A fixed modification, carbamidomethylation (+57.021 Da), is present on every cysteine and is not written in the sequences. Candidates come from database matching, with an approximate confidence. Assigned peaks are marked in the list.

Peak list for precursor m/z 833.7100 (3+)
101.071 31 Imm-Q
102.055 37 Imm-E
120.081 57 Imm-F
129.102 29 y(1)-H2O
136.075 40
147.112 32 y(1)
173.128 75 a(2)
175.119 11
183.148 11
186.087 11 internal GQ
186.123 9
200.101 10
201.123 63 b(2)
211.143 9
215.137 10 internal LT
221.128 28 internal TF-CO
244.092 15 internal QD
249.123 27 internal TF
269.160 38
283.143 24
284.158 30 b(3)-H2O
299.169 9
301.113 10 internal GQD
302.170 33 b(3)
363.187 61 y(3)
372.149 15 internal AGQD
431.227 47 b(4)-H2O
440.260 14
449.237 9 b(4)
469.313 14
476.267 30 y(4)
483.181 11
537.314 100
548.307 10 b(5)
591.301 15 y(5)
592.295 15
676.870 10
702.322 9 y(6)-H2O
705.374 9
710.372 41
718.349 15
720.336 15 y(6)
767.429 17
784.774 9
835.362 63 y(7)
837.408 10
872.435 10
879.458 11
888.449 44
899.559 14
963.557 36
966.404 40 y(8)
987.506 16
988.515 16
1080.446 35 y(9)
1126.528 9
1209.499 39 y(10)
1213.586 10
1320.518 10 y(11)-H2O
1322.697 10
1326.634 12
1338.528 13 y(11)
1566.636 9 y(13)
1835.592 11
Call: SLTFVQ(deam)AGQDLEENMDEDISEK, 35%; else SLTFVQAGQ(deam)DLEENMDEDISEK, 35%; else SLTFVQAGQDLEENMDEDISEK via the M+1 peak, 30%
Species: Homo sapiens | Precursor neutral mass: 2498.108 Da

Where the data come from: Taxonomy: Homo sapiens. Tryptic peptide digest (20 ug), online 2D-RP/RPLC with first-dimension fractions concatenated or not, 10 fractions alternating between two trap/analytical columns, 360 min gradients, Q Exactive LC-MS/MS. Sample conditions: fraction: 01. Cleavage enzyme: trypsin. Peptide fragmentation: HCD.